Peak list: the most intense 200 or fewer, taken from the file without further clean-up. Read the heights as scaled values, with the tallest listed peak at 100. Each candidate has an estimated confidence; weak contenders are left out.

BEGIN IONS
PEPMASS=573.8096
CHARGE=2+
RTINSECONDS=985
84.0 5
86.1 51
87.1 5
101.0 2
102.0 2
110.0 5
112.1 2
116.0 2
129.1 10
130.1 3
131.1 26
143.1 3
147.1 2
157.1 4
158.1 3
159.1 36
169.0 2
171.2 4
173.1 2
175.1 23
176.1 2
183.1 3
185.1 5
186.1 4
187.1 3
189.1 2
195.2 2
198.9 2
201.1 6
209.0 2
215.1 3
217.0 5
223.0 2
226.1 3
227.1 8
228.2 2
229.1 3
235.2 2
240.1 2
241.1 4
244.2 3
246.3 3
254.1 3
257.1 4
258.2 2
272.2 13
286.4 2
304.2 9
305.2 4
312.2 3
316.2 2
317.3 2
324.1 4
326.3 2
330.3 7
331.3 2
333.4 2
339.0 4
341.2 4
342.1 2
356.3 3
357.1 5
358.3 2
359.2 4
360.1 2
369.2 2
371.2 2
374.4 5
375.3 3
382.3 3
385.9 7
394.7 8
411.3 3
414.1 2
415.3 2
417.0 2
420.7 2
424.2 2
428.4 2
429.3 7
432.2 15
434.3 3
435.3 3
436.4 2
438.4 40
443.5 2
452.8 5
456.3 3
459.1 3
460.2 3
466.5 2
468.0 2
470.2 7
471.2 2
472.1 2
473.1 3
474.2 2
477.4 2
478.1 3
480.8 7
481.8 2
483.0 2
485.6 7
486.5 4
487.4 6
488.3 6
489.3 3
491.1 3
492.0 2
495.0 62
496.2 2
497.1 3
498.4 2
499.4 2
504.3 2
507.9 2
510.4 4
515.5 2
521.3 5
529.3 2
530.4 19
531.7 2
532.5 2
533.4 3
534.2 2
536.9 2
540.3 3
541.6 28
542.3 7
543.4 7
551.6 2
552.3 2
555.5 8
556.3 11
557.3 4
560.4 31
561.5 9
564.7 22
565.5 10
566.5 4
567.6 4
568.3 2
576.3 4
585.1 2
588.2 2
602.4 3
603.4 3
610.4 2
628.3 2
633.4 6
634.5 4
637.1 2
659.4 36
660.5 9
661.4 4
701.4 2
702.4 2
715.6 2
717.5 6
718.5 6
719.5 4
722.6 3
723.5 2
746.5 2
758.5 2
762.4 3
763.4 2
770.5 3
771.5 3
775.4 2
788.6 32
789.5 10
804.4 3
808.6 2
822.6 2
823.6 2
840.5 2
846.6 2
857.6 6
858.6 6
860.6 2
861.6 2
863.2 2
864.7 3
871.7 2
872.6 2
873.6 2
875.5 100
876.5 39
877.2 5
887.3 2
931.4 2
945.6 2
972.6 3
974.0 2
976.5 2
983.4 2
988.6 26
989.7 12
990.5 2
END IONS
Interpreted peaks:
- 86.1: immonium L/I
- 131.1: a2+
- 159.1: b2+
- 175.1: y1+
- 272.2: b3+
- 304.2: y2+
- 341.2: b4-H2O+
- 359.2: b4+
- 394.7: y6++
- 432.2: y3+
- 438.4: y7++
- 470.2: b5-H2O+
- 471.2: b5-H2O+ M+1
- 488.3: b5+
- 495.0: y8++
- 530.4: y9++
- 560.4: y4+
- 561.5: y4+ M+1
- 564.7: parent-H2O++
- 659.4: y5+
- 660.5: y5+ M+1
- 770.5: y6-H2O+
- 788.6: y6+
- 789.5: y6+ M+1
- 875.5: y7+
- 876.5: y7+ M+1
- 972.6: b9+
- 988.6: y8+
- 989.7: y8+ M+1
Peptide: SALSEVQKER, 99%
Mods: none
Chemical formula: C47H83N15O18
Calculated mass: 1145.6041 Da
Cleavages seen: 9 of 9
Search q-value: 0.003
Organism: Toxoplasma gondii
Measured neutral mass: 1145.605 Da

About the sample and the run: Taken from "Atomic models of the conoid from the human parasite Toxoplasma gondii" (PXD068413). The material is from Toxoplasma gondii. The digestion used trypsin. MS/MS acquired on Orbitrap Eclipse. The fragment scans are low resolution (about ±0.5 m/z).